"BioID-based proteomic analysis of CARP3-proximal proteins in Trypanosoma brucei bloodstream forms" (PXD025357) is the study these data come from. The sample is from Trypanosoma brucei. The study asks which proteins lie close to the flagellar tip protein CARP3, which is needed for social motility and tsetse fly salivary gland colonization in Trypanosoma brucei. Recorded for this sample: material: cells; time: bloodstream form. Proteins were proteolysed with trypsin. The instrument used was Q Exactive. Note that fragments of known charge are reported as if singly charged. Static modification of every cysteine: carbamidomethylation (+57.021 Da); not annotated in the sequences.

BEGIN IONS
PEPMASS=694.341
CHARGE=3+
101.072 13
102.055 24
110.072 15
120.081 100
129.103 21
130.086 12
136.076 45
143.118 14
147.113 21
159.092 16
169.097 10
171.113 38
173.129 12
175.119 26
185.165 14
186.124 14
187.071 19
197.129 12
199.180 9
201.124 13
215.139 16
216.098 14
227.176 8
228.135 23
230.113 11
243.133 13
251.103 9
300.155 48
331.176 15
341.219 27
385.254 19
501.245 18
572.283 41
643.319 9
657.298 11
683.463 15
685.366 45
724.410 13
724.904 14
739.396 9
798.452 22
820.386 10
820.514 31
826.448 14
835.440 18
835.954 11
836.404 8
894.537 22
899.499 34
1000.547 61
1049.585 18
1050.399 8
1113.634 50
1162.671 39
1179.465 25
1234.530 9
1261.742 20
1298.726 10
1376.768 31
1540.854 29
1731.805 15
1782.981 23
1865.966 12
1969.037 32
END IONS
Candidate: unidentified